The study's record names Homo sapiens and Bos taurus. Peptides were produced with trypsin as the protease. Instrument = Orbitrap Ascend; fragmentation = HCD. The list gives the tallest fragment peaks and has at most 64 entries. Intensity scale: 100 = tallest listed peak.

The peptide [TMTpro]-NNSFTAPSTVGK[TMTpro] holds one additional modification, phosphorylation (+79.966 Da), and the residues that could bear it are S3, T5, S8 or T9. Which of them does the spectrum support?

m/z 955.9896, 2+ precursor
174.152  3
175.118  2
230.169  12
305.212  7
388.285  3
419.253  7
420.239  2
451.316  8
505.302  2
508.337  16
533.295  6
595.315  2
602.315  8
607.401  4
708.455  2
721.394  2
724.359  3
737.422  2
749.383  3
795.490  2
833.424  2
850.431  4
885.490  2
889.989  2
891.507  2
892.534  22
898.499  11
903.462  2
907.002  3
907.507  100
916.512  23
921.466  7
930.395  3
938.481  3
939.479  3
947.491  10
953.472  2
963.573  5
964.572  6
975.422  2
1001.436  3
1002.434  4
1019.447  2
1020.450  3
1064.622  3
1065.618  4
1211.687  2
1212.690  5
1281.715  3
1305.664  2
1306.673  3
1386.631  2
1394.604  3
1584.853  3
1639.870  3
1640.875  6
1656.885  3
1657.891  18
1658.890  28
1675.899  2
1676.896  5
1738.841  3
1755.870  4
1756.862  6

Looking at y8 at 1064.622 and y9 at 1211.687, the match is with S3, not with T5. S3 accounts for y6 at 892.534, y7 at 963.573 and y8 at 1064.622, which S8 cannot do. With the modification on S3 there is a fit to y6 at 892.534, y7 at 963.573 and y8 at 1064.622; with it on T9 there is not. So it is S3: [TMTpro]-NNS[Phospho]FTAPSTVGK[TMTpro].

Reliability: 99%
Matched peaks:
m/z 305.21: cleaved tag
m/z 419.25: b1
m/z 451.32: y1
m/z 505.30: a2
m/z 508.34: y2
m/z 533.30: b2
m/z 602.32: b3-H3PO4
m/z 607.40: y3
m/z 708.46: y4
m/z 749.38: b4-H3PO4
m/z 795.49: y5
m/z 850.43: b5-H3PO4
m/z 892.53: y6
m/z 907.00: prec-H3PO4(2+)
m/z 921.47: b6-H3PO4
m/z 930.40: b5-H2O
m/z 963.57: y7
m/z 964.57: y7 iso1
m/z 1001.44: b6-H2O
m/z 1019.45: b6
m/z 1020.45: b6 iso1
m/z 1064.62: y8
m/z 1211.69: y9
m/z 1305.66: b10-H3PO4
m/z 1306.67: b10-H3PO4 iso1
m/z 1386.63: b10-NH3